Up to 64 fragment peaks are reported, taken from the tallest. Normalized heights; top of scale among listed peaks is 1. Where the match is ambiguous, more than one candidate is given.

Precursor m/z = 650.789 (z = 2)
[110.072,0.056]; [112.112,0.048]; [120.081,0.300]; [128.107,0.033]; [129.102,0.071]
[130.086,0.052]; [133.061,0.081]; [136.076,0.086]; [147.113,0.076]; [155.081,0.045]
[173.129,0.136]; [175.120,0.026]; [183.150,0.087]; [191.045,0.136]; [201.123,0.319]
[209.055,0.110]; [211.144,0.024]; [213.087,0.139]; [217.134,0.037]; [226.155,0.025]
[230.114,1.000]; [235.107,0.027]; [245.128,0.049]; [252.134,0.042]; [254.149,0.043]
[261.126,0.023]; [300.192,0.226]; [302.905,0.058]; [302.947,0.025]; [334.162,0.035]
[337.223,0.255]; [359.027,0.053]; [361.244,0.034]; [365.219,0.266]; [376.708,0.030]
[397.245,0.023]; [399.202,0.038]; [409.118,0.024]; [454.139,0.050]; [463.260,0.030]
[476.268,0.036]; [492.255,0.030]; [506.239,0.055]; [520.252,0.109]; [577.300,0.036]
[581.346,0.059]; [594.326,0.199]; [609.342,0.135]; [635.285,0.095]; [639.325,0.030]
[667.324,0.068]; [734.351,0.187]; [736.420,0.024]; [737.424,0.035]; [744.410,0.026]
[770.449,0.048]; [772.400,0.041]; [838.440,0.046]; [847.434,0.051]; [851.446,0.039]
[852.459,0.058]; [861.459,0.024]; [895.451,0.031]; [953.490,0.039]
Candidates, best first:
1. EGMNIVEAMER with a sodium ion in place of a proton (+21.982 Da) (unlocalised) [tentative]
Explained peaks: {"y1": 175.120, "y4": 506.239, "y5": 635.285, "y6": 734.351, "y7": 847.434, "b2": 209.055, "b4": 454.139, "b2-H2O": 191.045}

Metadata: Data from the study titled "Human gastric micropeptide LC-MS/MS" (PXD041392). Organism: Homo sapiens. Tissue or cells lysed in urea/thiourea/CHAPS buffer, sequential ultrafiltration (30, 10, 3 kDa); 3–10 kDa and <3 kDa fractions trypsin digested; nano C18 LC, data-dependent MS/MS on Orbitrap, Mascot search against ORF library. Sample conditions: extract: 3-10 kDa ultrafiltration fraction. Proteins were cut into peptides with trypsin. The instrument in this experiment was Orbitrap Fusion Lumos; ions were fragmented by HCD.